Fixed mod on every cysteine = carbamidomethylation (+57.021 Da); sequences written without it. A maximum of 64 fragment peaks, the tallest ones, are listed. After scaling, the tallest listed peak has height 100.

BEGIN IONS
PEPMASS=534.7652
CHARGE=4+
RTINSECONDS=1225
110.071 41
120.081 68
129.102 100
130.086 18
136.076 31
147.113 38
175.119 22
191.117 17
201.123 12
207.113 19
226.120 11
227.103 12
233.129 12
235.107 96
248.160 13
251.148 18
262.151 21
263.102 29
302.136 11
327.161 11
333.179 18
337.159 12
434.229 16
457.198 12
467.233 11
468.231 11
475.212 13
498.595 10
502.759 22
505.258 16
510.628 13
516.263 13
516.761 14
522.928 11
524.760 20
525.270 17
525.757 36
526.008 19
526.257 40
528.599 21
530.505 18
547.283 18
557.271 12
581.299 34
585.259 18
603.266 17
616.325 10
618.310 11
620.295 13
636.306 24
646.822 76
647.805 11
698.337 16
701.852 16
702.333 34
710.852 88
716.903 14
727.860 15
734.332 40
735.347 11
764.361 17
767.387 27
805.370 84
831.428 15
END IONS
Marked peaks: 175.119: y1 +R, 262.151: y2 +S, 636.306: y6, 764.361: y8 +AG, 524.760: y10²⁺ +QR, 581.299: y11²⁺ +L, 646.822: y12²⁺ +M, 710.852: y13²⁺ +Q, 767.387: y14²⁺ +I, 831.428: y15²⁺ +Q, 475.212: b4, 603.266: b5 +Q, 302.136: b5²⁺, 701.852: y13-H2O²⁺, 702.333: y13-NH3²⁺, 457.198: b4-H2O, 585.259: b5-H2O, 698.337: b6-H2O, 530.505: precursor-NH3⁴⁺, 110.071: immonium H
Peptide matches: {"EHAHQIQMLQRAGASSESR": "near certain, 99%"}
Chemical formula: C86H142N32O30S
Share of listed intensity explained: 34%
Bonds covered: 10 of 18
Residues the ladder does not order: E1-H4, Q10-R11, A12-G13, A14-E17

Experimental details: Sample details: run type: standard. Fragmentation was done with HCD. Origin: chemical peptide synthesis.